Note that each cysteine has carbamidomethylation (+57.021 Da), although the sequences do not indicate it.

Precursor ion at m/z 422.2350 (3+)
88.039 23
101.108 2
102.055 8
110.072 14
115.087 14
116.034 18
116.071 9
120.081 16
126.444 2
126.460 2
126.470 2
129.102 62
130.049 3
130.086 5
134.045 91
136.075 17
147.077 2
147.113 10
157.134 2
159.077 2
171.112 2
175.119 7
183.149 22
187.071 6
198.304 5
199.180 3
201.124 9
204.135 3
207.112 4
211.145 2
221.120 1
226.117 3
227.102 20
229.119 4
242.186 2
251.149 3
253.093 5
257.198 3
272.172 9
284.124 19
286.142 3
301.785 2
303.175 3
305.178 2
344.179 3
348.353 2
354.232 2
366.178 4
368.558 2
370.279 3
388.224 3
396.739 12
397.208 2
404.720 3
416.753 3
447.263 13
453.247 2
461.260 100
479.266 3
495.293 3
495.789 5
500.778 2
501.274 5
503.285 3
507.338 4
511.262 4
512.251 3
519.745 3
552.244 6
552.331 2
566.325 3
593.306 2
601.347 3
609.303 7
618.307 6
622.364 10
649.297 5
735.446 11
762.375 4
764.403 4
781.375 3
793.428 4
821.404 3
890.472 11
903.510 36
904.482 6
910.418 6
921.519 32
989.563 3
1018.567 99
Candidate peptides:
1. KKLHDLGEPID (0.99)
Modified residues: none; Formula: C56H93N15O18; Error: +0.7 ppm; Intensity explained: 72%; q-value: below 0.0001; Taxon: Sordaria macrospora; Order taken from the database: none
Assigned peaks:
461.260 b_8++
1018.567 b_9
134.045 y_1
129.102 b_2++
903.510 b_8-H2O
921.519 b_8
88.039 imm(D)
183.149 int(PI-CO)
227.102 int(EP)
284.124 int(GEP)
116.034 y_1-H2O
110.072 imm(H)
396.739 b_7++
735.446 b_6
622.364 b_5
102.055 imm(E)
187.071 int(GE)
904.482 b_8-NH3
501.274 b_9-NH3++
253.093 int(HD)
366.178 int(LHD)
229.119 y_2-H2O
507.338 b_4
566.325 b_10++
388.224 b_7-NH3++
251.149 int(LH)
286.142 int(DLG)
257.198 b_2
303.175 b_5-NH3++
370.279 b_3
344.179 y_3
500.778 b_9-H2O++
397.208 int(LGEP)
211.145 int(PI)
101.108 a_1
242.186 int(KL)
171.112 int(LG)
159.077 int(GE-CO)

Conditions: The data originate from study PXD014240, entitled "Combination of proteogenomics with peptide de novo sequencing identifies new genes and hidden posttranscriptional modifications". organism=Sordaria macrospora. Recorded for this sample: strain: R19027 (wild type); genotype: wild type; genome: PRJNA391581; material: mycelium; time: 7 days; medium: BMM liquid medium; method: trypsin digestion, pH 8. Enzyme: trypsin.